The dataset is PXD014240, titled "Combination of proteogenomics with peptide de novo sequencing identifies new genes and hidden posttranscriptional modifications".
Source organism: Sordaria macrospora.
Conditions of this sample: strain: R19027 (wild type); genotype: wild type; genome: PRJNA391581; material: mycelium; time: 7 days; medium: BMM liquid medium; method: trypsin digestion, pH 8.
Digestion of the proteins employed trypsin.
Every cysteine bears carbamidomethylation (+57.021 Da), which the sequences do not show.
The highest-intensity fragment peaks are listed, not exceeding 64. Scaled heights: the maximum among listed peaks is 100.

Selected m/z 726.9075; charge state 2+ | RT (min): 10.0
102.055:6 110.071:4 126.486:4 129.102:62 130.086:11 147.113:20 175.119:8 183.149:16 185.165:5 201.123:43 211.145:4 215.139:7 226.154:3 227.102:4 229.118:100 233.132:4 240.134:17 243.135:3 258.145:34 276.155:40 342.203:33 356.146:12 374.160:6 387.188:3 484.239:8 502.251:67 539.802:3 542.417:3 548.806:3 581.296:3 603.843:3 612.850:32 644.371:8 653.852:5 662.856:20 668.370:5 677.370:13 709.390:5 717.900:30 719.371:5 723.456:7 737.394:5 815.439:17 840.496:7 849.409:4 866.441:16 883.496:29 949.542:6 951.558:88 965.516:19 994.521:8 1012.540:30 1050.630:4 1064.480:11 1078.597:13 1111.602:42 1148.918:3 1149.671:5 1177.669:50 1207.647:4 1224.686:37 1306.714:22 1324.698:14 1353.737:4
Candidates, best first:
  VEIVERPKPEEK, 99%
Modifications: none; Monoisotopic mass: 1451.7984 Da; Explained intensity: 76%; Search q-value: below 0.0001; Stretches of unproven order: R6-K8, P9-E10
Labelled peaks:
| m/z | ion |
|---|---|
| 229.12 | b2 |
| 951.56 | b8 |
| 502.25 | y4 |
| 129.10 | y1-18 |
| 1177.67 | b10 |
| 201.12 | a2 |
| 1111.60 | y9 |
| 276.16 | y2 |
| 1224.69 | y10 |
| 258.15 | y2-18 |
| 342.20 | b3 |
| 612.85 | y10^2+ |
| 1012.54 | y8 |
| 717.90 | prec-18^2+ |
| 883.50 | y7 |
| 147.11 | y1 |
| 677.37 | y11^2+ |
| 356.15 | internal PEE |
| 130.09 | y1-17 |
| 484.24 | y4-18 |
| 994.52 | y8-18 |
| 215.14 | internal EI-28 |
| 102.06 | Imm-E |
| 653.85 | b11^2+ |
| 709.39 | b6-17 |
| 668.37 | y11-18^2+ |
| 1353.74 | y11 |
| 227.10 | internal PE |
| 581.30 | internal PKPEE |
| 243.14 | internal EI |
| 226.15 | internal PK |
| 387.19 | y3-18 |
| 603.84 | y10-18^2+ |